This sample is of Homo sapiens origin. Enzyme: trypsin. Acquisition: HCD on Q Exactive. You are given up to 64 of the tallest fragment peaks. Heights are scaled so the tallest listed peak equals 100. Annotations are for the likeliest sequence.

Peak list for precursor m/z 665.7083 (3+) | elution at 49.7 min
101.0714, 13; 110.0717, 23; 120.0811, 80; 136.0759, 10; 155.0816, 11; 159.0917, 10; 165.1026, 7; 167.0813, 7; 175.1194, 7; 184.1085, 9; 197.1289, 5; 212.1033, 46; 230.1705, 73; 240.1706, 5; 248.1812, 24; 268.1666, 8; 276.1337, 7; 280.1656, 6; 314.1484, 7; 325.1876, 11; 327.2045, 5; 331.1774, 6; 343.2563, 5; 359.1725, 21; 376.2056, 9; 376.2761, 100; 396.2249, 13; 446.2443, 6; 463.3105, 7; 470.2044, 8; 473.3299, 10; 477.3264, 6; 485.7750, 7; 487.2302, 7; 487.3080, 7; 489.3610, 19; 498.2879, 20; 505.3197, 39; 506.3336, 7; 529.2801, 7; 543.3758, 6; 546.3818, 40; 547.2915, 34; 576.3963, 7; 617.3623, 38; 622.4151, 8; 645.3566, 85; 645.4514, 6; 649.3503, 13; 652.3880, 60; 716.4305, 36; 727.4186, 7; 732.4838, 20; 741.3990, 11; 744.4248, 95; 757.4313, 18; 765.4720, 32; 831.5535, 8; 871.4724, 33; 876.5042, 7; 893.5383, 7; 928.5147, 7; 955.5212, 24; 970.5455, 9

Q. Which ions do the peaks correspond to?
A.
- 376.2761: y1 +K(tmt)
- 505.3197: y2 +E
- 652.3880: y3 +F
- 765.4720: y4 +L
- 893.5383: y5 +Q
- 498.2879: b4
- 645.3566: b5 +F
- 744.4248: b6 +V
- 955.5212: b8 +PN
- 487.3080: y2-H2O
- 876.5042: y5-NH3
- 617.3623: a5
- 716.4305: a6
- 184.1085: internal PN-CO
- 197.1289: internal VP
- 212.1033: internal PN
- 276.1337: internal FQ
- 359.1725: internal PNF
- 487.2302: internal PNFQ
- 101.0714: Q immonium
- 120.0811: F immonium
- 230.1705: intact tag

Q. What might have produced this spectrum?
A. (tmt)-PGGGFVPNFQLFEK(tmt)
Assignment confidence: 99%

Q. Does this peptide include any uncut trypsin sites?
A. None were missed.